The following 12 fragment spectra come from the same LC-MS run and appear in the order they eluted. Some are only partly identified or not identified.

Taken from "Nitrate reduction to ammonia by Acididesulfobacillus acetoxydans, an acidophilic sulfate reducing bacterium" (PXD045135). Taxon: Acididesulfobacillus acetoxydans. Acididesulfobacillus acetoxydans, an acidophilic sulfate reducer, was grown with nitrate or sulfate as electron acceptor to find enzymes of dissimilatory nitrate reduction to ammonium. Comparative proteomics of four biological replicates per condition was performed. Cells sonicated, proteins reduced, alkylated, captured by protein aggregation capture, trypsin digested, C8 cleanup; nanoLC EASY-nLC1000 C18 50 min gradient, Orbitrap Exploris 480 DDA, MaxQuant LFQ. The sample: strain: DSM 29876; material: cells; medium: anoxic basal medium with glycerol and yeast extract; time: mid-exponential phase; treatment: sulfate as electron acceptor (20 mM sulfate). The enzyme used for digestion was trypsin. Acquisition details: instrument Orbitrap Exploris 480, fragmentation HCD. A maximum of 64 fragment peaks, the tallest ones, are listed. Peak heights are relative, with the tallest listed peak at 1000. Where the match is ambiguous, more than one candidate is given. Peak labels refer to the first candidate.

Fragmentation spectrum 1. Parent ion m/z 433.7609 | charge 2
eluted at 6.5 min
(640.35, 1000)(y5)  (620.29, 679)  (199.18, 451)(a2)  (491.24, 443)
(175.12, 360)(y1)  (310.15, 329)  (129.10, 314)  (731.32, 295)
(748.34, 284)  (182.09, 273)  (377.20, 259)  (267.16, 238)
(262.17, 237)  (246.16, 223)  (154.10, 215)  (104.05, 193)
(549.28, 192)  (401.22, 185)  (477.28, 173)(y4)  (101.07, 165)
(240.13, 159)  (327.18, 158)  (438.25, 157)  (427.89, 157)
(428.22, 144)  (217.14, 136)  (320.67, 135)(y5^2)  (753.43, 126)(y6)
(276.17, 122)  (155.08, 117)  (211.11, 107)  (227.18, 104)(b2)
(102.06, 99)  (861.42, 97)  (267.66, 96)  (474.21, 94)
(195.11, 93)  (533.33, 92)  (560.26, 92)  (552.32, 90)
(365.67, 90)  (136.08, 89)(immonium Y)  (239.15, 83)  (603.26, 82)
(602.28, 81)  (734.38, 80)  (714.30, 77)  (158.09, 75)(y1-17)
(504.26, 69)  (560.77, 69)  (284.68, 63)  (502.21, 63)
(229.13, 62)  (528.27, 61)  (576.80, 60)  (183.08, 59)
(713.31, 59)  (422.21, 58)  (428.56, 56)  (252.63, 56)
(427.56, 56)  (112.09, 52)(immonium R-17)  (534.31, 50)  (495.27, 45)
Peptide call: LIYSSKR 95%
Theoretical neutral mass: 865.5022 Da | Protein match: RmlC-like jelly roll fold (DEACI_3798, A0A8S0Y0P6) | Organism: Acididesulfobacillus acetoxydans

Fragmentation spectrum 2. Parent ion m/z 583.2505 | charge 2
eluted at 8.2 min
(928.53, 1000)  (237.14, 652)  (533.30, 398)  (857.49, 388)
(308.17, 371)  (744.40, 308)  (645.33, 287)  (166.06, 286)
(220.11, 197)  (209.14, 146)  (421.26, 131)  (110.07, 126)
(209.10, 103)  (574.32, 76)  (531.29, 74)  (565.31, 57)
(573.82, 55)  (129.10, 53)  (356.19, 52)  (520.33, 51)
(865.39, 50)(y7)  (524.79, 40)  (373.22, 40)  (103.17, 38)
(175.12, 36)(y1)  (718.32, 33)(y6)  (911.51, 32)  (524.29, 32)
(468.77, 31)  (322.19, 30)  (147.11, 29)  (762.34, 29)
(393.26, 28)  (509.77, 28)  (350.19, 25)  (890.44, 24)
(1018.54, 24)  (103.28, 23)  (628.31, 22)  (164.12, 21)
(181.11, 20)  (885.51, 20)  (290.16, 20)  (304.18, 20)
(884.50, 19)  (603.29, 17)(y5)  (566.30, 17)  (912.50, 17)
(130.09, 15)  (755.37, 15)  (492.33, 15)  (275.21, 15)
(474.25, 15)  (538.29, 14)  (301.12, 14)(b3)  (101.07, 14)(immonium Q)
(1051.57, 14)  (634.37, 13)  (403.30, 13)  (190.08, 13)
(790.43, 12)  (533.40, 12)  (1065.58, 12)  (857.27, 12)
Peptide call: DGQFDEQGNR 90%
Theoretical neutral mass: 1164.4796 Da | Protein match: D21 class N6 adenine-specific DNA methyltransferase signature (DEACI_1510, A0A8S0XW80) | Organism: Acididesulfobacillus acetoxydans
Likely interfering peptide: VHALVNGTPTR, 2+, precursor 582.83. Ions: 237.14 -> b2; 308.17 -> b3; 373.22 -> y3; 421.26 -> b4; 520.33 -> b5; 531.29 -> y5; 634.37 -> b6; 645.33 -> y6; 744.40 -> y7; 857.49 -> y8; 928.53 -> y9; 1065.58 -> y10

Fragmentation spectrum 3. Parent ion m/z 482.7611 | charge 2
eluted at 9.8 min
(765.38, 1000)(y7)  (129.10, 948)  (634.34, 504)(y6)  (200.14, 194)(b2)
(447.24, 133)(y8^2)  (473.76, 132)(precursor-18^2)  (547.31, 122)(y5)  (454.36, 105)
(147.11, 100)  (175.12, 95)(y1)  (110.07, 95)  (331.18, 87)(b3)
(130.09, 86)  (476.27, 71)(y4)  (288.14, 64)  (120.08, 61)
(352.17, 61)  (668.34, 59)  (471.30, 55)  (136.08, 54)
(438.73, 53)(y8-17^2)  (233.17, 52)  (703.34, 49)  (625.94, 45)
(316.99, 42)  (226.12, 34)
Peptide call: AKMSAGMLR 99%
Theoretical neutral mass: 963.4994 Da | Protein match: Transcriptional repressor NrdR (nrdR, A0A8S0WEE0) | Organism: Acididesulfobacillus acetoxydans

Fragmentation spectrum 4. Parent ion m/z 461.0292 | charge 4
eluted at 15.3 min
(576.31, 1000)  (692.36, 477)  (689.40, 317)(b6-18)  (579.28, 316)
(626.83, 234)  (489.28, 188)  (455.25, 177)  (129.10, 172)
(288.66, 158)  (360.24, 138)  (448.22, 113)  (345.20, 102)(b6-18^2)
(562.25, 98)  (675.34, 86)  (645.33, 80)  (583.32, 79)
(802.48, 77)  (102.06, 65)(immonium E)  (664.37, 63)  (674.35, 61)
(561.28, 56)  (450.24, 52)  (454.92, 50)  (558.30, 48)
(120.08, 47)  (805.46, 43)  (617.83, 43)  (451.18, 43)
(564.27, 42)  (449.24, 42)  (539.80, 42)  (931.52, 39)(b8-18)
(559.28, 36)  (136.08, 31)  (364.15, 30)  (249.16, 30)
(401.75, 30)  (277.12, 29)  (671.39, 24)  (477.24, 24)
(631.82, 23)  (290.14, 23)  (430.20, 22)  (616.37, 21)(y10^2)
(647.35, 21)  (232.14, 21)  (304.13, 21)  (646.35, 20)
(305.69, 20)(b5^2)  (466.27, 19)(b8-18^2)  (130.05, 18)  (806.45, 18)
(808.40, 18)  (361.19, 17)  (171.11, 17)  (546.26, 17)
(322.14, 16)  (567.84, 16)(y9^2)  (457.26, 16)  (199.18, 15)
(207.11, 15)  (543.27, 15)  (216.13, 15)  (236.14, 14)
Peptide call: LRKDPPELLPHTIRR 60%
Likely interfering peptide: KSSFELLSEGRK, 3+, precursor 460.92. Ions: 216.13 -> b2; 360.24 -> y3; 450.24 -> b4; 489.28 -> y4; 576.31 -> y5; 579.28 -> b5; 692.36 -> b6; 802.48 -> y7

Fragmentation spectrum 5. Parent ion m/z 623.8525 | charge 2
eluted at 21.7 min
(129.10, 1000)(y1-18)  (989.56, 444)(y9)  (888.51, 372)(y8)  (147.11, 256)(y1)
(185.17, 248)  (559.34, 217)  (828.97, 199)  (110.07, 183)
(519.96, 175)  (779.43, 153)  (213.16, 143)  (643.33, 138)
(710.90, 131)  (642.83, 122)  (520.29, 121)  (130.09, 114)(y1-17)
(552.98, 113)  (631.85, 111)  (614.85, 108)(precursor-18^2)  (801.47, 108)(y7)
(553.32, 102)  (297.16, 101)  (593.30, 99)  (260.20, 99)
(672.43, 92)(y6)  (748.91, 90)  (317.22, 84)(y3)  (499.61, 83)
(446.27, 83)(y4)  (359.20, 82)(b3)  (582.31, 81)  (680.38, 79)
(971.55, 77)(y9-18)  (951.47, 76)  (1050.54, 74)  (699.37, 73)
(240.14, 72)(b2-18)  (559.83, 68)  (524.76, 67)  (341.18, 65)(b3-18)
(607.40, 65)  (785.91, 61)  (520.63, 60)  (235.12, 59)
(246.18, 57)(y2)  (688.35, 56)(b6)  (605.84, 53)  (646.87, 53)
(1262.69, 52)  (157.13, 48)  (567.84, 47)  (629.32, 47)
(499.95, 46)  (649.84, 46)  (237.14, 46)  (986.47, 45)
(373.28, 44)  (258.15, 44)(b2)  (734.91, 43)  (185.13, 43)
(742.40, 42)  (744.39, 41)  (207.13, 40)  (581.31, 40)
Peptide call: SK[Acetyl]TSEIIEAVK 85% or [Acetyl]-SKTSEIIEAVK 10%
The peaks do not settle the modification site.
Theoretical neutral mass: 1245.6816 Da | Protein match: Large ribosomal subunit protein bL12 (rplL, A0A8S0WEH6) | Organism: Acididesulfobacillus acetoxydans

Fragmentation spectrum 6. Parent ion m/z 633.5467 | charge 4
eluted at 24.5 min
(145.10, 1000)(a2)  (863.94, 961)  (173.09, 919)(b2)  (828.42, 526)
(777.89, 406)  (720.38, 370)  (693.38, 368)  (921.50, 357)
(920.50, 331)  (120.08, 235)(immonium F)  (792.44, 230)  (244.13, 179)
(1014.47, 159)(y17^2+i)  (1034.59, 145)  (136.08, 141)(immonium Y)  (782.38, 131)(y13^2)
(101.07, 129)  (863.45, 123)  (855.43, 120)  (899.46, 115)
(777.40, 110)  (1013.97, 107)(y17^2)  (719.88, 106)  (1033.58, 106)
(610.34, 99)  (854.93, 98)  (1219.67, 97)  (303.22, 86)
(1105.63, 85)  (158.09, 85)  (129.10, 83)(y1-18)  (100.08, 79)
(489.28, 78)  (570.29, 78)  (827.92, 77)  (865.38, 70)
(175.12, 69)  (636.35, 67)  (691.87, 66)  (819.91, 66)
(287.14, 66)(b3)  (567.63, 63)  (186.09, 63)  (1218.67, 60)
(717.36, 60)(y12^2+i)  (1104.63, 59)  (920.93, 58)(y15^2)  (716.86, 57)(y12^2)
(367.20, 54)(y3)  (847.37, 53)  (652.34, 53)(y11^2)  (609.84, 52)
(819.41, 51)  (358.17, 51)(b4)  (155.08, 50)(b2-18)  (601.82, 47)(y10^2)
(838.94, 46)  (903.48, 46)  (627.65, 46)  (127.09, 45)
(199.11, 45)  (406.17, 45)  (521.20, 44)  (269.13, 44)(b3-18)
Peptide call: ATNAFGENYMETHNDVLEKYGK 90%
Theoretical neutral mass: 2530.1435 Da | Protein match: Adenylyl-sulfate reductase (DEACI_0465, A0A8S0XAH9) | Organism: Acididesulfobacillus acetoxydans
Likely interfering peptide: TAATDGYNAIQVGFGEKR, 3+, precursor 633.32. Ions: 175.12 -> y1; 244.13 -> b3; 303.22 -> y2; 489.28 -> y4; 636.35 -> y5; 693.38 -> y6; 792.44 -> y7; 920.50 -> y8; 1033.58 -> y9; 1104.63 -> y10; 1218.67 -> y11

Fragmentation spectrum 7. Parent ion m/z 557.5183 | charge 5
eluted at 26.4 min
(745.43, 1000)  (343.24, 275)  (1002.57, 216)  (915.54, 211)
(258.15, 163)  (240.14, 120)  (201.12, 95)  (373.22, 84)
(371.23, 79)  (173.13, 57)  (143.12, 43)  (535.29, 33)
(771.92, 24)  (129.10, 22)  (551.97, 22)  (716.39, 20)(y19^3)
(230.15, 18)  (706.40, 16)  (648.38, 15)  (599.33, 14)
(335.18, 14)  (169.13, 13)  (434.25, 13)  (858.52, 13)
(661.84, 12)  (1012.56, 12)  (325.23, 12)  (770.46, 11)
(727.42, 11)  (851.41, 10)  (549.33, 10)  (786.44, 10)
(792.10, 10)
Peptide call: LTPVLLPESERADYMAKAKTLPAIR 60%
Likely interfering peptide: ISGIPITVGMK, 2+, precursor 558.33. Ions: 201.12 -> b2; 258.15 -> b3; 335.18 -> y3; 371.23 -> b4; 434.25 -> y4; 535.29 -> y5; 648.38 -> y6; 745.43 -> y7; 858.52 -> y8; 915.54 -> y9; 1002.57 -> y10

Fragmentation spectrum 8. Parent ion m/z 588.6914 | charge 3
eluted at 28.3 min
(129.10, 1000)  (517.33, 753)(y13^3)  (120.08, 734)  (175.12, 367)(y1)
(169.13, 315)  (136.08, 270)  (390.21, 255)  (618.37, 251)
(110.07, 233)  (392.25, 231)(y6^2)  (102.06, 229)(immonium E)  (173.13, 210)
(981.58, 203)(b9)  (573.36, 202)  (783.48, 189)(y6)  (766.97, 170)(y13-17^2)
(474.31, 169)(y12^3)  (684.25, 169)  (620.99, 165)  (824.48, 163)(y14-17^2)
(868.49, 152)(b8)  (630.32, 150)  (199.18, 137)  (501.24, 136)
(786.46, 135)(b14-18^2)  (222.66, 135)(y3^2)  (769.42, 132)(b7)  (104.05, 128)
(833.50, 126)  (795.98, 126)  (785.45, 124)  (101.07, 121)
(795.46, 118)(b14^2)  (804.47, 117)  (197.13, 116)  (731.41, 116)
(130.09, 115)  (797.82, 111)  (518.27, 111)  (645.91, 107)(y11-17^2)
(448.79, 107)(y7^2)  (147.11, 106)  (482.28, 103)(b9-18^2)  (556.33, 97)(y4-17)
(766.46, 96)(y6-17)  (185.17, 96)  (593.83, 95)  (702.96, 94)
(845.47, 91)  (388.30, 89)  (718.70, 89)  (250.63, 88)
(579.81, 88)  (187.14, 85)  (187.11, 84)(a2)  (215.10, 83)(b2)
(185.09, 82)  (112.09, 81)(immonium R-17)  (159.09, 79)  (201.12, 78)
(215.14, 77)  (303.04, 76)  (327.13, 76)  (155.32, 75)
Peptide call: VDELGRVVLPIELRR 90%
Theoretical neutral mass: 1763.0418 Da | Protein match: Antidote-toxin recognition MazE (DEACI_0504, A0A8S0X385) | Organism: Acididesulfobacillus acetoxydans

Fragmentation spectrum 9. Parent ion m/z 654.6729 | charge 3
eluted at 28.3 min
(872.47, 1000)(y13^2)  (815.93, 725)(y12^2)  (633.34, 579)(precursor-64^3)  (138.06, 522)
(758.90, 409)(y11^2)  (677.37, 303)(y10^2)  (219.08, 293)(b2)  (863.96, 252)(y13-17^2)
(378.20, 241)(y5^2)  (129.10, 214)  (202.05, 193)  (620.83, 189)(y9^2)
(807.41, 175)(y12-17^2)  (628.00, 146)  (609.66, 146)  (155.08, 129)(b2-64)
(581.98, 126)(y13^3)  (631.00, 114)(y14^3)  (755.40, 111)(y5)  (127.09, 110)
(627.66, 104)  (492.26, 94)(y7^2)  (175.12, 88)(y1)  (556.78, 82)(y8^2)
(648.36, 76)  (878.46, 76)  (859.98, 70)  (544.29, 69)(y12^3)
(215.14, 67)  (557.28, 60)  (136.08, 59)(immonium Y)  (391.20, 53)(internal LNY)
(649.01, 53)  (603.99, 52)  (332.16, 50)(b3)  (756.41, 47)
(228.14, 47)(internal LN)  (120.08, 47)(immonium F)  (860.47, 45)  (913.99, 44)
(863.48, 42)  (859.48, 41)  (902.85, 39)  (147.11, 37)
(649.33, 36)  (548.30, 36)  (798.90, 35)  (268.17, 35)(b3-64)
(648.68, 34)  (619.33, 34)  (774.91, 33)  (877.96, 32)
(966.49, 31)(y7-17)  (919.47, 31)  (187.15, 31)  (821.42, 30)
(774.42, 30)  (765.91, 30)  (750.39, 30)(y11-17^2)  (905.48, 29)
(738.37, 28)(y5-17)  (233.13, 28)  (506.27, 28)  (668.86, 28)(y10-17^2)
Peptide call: AM[Oxidation]LNYLKELDFNRYR 99%
Theoretical neutral mass: 1960.9829 Da | Protein match: Small ribosomal subunit protein uS15 (rpsO, A0A8S0VY29) | Organism: Acididesulfobacillus acetoxydans

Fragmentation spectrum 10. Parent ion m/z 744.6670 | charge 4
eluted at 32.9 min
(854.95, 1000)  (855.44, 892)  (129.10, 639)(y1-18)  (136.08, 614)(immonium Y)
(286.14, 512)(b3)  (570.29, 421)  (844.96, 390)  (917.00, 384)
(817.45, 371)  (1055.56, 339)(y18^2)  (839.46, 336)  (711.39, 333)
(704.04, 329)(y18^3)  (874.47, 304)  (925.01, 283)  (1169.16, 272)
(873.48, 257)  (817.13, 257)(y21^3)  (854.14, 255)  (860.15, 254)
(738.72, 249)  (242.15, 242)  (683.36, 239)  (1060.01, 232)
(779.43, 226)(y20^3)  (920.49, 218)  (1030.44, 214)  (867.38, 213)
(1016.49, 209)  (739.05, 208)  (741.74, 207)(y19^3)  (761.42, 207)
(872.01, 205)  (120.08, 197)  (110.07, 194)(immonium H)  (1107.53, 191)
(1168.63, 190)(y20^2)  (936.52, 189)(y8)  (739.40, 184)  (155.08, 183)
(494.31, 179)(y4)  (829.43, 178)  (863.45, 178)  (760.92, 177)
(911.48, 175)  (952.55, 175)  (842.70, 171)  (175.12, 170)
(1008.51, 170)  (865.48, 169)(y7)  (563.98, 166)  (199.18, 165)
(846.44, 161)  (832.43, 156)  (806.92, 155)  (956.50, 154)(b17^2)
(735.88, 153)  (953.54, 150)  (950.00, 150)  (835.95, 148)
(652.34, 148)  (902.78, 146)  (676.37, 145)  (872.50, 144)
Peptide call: ADVIQILLPDERQSAVYKAEIEPHLK 90%
Theoretical neutral mass: 2974.6128 Da | Protein match: Ketol-acid reductoisomerase (NADP(+)) (ilvC, A0A8S0XBV1) | Organism: Acididesulfobacillus acetoxydans

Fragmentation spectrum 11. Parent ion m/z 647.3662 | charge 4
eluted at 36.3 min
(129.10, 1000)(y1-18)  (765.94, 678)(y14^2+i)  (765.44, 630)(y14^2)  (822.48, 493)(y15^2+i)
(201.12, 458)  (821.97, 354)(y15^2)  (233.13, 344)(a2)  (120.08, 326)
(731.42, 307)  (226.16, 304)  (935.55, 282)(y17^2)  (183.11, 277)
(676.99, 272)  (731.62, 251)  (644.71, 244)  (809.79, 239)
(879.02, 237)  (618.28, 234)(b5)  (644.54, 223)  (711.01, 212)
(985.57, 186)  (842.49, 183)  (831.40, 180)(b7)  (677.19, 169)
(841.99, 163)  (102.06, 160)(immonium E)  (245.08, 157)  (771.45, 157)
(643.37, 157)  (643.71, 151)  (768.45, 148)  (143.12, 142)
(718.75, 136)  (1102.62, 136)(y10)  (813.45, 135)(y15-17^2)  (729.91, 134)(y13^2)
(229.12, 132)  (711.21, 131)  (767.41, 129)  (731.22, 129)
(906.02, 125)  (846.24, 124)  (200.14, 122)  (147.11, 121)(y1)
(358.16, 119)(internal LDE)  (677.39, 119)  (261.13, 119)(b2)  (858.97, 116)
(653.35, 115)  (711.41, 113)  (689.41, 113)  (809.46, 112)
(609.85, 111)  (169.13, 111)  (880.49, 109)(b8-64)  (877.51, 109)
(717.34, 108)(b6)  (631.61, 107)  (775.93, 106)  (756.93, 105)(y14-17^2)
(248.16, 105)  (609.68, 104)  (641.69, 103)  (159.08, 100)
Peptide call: M[Oxidation]LDELVNLIADLKEKEAVEAAKK 90%
Theoretical neutral mass: 2585.3986 Da | Protein match: Cobalamin (Vitamin B12)-binding domain protein (DEACI_1424, A0A8S0WX69) | Organism: Acididesulfobacillus acetoxydans

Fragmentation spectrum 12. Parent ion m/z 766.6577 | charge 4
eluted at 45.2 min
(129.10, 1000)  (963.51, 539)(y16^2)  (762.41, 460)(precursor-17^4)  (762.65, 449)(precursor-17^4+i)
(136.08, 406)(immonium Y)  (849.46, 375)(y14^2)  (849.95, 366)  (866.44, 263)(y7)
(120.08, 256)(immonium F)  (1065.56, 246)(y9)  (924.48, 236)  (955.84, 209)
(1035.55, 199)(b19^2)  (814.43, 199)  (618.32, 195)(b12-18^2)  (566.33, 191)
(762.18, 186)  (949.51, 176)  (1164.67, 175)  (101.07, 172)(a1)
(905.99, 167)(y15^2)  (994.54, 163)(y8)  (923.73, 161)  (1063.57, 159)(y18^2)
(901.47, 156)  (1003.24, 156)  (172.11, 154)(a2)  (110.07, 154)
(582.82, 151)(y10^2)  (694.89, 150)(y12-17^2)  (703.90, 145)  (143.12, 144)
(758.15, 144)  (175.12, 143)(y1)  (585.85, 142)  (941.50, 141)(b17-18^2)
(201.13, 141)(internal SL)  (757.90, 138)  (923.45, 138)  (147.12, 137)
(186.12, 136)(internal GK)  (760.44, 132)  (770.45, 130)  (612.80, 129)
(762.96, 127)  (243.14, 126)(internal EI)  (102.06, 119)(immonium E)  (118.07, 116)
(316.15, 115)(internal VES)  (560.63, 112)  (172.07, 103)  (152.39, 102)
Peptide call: QALGKPDVESLDLYEQIVAKTNEIFSR 90%
Theoretical neutral mass: 3062.5924 Da | Protein match: Universal stress protein (DEACI_0569, A0A8S0X3B0) | Organism: Acididesulfobacillus acetoxydans